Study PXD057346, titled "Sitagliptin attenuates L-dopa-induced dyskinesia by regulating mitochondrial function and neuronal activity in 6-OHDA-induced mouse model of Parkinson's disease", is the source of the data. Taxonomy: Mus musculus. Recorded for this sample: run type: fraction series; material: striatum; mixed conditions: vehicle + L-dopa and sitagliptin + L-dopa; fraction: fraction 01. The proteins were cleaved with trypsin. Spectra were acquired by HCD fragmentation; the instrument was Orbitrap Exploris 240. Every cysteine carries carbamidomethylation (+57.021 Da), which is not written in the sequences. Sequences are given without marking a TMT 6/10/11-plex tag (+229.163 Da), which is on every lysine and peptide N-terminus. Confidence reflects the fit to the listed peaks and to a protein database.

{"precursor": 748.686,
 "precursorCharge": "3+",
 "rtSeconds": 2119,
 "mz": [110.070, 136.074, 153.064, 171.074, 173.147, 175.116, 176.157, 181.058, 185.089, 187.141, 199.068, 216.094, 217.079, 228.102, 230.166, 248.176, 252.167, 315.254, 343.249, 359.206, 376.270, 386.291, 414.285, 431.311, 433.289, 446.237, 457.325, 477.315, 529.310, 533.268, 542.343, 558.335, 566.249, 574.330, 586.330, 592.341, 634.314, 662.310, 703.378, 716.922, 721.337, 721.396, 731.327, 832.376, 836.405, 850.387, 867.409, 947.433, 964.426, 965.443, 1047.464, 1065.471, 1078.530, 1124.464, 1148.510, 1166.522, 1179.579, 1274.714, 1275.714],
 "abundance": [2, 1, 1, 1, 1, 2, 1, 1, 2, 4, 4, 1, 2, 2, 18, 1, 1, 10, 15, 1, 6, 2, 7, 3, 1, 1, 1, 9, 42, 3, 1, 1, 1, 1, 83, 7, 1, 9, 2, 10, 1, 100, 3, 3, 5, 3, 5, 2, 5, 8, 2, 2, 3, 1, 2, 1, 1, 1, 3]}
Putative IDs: {"ESSESTNTTIEDEDTK": "99%"}
Mods: only the fixed ones
Molecular formula: C85[13C]8H152N20[15N]2O41
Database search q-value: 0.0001
Organism: Mus musculus
Precursor neutral mass: 2243.036 Da
Stretches of unproven order: S5-T6, D12-E13
Peak labels: 376.27 [y1], 477.32 [y2], 592.34 [y3], 836.41 [y5], 965.44 [y6], 1078.53 [y7], 1179.58 [y8], 359.21 [b1], 446.24 [b2], 533.27 [b3], 662.31 [b4], 850.39 [b6], 964.43 [b7], 1065.47 [b8], 1166.52 [b9], 574.33 [y3-H2O], 703.38 [y4-H2O], 947.43 [y6-H2O], 731.33 [b5-H2O], 832.38 [b6-H2O], 1047.46 [b8-H2O], 1148.51 [b9-H2O], 634.31 [a4], 199.07 [int(SE-H2O)], 216.09 [int(TN)], 217.08 [int(SE)], 230.17 [whole tag]